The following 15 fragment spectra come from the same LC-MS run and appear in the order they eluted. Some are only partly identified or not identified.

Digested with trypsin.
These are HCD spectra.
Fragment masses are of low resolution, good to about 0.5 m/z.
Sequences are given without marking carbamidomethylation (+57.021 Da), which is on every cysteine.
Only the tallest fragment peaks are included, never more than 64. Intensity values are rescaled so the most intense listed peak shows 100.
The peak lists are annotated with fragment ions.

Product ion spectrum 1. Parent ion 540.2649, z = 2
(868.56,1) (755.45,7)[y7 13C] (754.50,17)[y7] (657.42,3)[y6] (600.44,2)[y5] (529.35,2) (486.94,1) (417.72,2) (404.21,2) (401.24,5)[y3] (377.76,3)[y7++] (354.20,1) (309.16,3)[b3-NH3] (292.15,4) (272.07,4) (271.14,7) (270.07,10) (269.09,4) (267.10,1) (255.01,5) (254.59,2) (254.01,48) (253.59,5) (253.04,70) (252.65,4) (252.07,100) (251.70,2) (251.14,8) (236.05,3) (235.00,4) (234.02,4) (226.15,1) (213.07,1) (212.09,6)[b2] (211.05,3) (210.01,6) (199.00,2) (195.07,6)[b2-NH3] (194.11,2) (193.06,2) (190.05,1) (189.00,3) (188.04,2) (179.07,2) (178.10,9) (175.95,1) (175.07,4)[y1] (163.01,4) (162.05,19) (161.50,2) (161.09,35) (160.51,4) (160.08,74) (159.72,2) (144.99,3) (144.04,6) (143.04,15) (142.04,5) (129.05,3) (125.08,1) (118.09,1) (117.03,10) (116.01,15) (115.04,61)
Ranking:
1. NPNPGAQPER (probable, 90%)
Elemental formula: C44H70N16O16

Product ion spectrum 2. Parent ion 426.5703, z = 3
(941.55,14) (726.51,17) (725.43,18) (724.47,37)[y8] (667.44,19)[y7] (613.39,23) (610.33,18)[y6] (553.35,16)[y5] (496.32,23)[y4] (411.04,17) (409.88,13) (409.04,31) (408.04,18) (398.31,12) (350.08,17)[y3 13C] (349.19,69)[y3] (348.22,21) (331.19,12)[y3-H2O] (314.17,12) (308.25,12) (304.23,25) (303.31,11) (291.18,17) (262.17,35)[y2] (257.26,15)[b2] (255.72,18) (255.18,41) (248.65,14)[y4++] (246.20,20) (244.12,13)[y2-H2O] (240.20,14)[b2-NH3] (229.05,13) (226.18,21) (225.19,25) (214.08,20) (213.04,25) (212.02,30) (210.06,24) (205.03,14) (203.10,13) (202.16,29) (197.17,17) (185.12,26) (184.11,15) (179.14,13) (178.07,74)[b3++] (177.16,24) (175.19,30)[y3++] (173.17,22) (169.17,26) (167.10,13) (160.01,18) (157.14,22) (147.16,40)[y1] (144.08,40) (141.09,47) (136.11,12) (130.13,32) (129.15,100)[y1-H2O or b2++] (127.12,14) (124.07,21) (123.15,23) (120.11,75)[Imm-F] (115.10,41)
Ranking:
1. KKPSIGGGGFSDK (probable, 90%)
Elemental formula: C56H92N16O18

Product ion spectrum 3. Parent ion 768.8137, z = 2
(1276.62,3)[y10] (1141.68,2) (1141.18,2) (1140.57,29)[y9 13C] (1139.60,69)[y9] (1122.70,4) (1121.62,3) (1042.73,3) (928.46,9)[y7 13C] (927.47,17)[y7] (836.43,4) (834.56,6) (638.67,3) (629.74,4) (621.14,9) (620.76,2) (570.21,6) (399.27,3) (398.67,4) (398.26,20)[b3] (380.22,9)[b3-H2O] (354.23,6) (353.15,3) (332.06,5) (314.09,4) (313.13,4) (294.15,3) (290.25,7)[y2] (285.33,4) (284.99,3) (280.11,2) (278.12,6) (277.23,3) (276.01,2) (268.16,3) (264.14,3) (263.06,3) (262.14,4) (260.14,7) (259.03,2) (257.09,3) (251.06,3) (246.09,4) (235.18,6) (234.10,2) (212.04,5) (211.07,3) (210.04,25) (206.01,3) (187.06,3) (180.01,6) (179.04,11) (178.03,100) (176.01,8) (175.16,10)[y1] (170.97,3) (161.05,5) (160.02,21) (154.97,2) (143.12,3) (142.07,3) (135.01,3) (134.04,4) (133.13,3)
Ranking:
1. IFHPDTCSCEDR (favoured, 80%)
2. LFHPDTCSCEDR (outside chance, 20%)

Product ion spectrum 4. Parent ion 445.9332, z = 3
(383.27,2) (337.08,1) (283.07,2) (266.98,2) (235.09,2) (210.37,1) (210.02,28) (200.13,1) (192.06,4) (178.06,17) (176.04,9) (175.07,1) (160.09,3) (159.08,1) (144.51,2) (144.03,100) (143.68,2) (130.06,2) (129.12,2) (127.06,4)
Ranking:
1. LGSAALAAPVGRPR (uncertain, 60%)

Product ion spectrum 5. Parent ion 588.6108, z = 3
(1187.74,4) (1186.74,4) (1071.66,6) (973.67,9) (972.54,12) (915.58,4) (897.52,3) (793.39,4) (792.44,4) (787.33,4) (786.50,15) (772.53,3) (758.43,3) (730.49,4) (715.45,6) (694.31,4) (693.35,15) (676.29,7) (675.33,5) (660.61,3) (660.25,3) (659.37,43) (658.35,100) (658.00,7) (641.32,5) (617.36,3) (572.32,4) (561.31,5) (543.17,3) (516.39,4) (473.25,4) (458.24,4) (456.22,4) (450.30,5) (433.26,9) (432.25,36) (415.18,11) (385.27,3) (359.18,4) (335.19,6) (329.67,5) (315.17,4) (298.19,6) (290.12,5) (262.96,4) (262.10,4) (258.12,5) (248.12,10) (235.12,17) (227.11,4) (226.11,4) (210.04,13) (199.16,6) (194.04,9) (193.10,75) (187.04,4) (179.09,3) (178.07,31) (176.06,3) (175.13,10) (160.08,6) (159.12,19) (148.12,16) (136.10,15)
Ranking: unknown

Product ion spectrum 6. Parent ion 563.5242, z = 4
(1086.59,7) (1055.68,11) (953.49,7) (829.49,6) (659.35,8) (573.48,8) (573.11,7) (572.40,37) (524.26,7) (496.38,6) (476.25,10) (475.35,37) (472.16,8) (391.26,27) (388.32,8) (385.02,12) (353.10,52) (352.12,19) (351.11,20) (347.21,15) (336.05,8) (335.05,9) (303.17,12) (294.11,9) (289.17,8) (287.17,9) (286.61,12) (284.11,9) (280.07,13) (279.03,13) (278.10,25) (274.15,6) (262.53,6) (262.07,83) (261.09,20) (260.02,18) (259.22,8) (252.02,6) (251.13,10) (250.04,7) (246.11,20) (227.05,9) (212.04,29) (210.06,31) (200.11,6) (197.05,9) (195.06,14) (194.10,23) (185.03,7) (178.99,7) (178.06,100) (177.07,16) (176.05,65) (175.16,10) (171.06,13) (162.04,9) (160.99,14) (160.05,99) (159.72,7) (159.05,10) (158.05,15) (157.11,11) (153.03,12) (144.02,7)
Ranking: unassigned

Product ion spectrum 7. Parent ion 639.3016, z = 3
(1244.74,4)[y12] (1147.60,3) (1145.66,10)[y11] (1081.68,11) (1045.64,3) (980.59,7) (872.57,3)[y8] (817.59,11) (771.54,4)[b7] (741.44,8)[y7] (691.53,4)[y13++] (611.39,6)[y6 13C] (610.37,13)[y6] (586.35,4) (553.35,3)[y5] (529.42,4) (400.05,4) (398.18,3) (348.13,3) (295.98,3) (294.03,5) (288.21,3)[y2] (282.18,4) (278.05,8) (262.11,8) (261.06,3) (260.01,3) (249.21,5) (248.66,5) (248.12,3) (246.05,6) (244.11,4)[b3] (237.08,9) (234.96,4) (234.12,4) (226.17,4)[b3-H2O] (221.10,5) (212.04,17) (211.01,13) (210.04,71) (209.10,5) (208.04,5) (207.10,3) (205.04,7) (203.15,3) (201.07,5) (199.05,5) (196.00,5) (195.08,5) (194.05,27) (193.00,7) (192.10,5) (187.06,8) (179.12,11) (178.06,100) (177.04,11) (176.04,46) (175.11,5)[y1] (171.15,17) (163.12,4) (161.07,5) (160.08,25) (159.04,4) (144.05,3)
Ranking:
1. SGVYQHVSGEMMGGHAIR (probable, 90%)
Elemental formula: C80H126N26O25S2

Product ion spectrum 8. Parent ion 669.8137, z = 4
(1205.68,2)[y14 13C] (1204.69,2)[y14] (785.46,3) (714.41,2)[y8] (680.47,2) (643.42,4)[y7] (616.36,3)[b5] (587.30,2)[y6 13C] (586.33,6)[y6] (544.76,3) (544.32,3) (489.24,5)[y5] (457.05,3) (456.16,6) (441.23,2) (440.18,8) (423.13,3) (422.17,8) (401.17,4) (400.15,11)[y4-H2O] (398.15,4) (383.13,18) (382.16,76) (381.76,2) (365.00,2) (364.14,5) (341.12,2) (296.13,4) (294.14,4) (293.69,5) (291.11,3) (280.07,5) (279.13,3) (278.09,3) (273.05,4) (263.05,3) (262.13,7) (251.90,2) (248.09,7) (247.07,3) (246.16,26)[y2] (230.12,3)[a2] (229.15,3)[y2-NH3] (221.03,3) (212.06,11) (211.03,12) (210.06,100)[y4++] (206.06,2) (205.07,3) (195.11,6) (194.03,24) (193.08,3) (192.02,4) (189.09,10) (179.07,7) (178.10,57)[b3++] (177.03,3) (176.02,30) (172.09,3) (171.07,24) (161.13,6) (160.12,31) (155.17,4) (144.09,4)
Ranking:
1. CPPCTPESLAACKPPPGAAAGPAGDAR (probable, 90%)
Elemental formula: C111H178N34O37S3

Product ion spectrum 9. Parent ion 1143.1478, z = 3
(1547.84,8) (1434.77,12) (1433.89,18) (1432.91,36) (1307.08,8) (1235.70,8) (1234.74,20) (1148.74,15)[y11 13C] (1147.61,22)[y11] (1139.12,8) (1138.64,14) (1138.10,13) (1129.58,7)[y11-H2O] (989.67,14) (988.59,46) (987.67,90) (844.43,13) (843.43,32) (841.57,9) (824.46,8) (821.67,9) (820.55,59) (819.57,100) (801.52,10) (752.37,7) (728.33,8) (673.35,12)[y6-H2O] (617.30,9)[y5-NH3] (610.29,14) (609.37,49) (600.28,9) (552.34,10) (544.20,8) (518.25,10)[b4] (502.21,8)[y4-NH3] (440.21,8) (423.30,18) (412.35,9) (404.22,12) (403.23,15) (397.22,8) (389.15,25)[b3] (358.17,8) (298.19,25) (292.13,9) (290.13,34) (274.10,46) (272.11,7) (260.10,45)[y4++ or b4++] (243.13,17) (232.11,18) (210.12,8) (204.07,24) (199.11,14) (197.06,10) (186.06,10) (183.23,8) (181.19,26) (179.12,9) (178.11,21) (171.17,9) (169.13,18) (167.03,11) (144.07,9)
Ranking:
1. LDCESESEDQNKGGSESDELANGEVGGDRSEK (uncertain, 60%)

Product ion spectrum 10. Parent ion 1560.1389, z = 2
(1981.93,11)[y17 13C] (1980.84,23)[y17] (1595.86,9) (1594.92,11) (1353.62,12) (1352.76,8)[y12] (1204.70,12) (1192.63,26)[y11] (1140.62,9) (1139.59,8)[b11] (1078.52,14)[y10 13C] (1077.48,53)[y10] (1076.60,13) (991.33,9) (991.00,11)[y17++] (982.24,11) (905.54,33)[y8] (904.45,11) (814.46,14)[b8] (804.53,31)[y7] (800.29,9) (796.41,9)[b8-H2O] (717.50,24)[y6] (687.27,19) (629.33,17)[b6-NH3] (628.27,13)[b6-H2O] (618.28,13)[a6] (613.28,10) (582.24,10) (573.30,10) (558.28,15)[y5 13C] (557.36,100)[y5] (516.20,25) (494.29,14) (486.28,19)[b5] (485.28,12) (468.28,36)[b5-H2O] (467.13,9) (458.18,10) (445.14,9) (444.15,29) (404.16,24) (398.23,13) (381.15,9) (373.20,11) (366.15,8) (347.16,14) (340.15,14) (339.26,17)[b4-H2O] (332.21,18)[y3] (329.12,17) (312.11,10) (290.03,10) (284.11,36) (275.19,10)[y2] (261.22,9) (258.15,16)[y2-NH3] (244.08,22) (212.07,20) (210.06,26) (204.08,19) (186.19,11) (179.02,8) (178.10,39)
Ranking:
1. ELGGECPADPLPCEELCDGDTSCPQGQK (probable, 90%)
Elemental formula: C124H195N35O51S4

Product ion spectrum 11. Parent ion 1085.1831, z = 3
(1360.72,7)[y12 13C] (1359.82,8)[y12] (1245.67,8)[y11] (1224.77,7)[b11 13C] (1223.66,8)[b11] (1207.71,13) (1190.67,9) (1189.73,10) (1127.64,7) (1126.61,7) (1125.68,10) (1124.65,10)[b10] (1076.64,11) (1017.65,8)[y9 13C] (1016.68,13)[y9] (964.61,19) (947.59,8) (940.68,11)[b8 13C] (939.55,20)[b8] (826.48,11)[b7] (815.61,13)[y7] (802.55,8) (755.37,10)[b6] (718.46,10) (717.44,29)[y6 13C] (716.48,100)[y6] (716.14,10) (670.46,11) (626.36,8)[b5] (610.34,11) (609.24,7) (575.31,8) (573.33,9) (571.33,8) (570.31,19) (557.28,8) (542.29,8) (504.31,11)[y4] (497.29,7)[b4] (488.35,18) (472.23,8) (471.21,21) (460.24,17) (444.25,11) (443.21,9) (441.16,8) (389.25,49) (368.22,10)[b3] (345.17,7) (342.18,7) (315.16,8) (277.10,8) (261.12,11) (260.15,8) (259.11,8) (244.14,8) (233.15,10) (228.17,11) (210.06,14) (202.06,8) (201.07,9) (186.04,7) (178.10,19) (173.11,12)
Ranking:
1. [-17.0265]-QKQEEEALGQVTDQVEVNTQNSVPDEEVK (secure, 99%)
Elemental formula: C135H217N37O56

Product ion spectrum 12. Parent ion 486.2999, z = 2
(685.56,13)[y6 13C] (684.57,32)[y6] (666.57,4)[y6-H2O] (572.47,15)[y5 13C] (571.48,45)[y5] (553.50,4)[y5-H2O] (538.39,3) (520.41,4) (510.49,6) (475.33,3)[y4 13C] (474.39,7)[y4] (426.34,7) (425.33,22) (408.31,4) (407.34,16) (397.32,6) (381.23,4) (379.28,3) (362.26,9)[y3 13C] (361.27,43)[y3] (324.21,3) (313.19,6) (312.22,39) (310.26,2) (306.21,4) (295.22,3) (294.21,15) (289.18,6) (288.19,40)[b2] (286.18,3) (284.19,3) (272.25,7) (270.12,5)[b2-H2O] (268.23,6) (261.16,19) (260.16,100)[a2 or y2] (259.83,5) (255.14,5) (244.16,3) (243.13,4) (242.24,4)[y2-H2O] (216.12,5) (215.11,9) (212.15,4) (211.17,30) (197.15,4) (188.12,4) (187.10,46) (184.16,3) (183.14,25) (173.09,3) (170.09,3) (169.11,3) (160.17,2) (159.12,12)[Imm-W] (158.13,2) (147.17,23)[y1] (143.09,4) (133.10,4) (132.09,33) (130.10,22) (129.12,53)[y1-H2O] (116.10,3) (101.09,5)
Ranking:
1. TWLPITLK (secure, 99%)
Elemental formula: C48H78N10O11

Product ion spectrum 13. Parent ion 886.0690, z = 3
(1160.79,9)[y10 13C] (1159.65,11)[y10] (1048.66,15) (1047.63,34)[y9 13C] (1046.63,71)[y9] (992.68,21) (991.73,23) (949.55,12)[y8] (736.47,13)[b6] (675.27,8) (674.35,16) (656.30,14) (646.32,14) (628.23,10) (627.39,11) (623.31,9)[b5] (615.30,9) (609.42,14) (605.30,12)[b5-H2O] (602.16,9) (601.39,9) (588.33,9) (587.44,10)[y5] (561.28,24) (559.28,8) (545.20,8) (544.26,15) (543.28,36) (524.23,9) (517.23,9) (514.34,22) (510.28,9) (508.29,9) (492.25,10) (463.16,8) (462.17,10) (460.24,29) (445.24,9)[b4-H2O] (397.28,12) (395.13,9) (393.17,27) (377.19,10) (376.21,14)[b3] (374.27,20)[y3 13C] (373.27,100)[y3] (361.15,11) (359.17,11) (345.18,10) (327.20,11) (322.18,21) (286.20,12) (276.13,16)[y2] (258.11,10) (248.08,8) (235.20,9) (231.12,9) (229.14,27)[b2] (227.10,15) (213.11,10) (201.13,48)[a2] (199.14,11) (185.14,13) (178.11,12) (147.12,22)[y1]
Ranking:
1. DIFSCLVSGCQTELPSCDTIPEK (secure, 99%)
Elemental formula: C111H178N28O41S3

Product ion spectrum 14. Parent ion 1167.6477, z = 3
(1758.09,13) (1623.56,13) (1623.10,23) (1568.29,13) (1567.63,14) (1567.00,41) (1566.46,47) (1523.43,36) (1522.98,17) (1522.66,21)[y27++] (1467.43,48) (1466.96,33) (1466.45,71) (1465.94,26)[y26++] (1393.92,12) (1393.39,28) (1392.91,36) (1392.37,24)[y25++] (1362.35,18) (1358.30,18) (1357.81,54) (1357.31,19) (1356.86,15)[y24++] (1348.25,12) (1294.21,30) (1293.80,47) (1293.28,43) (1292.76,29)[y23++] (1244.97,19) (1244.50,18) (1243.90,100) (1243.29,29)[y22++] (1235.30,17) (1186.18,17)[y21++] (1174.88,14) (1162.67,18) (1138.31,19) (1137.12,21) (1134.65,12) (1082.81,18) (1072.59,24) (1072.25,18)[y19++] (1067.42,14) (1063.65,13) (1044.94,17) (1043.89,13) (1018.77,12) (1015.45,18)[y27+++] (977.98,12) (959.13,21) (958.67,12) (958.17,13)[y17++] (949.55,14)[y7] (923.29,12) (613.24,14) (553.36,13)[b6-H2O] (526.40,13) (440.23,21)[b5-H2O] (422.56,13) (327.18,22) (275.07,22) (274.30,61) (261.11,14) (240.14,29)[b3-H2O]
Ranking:
1. ASVISLFAKVNVEEVGGEALGRLLVVYPWTQR (uncertain, 45%)
2. ASVLSLFAKVNVEEVGGEALGRLLVVYPWTQR (uncertain, 45%)

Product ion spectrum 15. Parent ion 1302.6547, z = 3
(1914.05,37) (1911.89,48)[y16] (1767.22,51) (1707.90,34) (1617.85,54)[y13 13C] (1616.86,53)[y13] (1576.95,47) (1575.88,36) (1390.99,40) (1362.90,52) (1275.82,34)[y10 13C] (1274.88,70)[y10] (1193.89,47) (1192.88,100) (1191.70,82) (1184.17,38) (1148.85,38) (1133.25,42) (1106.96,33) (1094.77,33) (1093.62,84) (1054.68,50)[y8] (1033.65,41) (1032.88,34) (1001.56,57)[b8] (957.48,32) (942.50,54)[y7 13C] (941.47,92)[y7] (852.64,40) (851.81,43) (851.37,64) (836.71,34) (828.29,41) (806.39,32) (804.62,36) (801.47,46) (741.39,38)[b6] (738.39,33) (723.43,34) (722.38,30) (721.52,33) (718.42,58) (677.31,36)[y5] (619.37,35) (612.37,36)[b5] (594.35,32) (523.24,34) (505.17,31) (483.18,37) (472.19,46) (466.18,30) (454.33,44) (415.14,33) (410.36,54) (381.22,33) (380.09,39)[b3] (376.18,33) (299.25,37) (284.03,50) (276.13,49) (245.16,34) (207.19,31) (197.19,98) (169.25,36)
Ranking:
1. EIHMTEFLDKLDFYVLPVVNIDGYIYTWTTNR (probable, 90%)
Elemental formula: C183H269N41O52S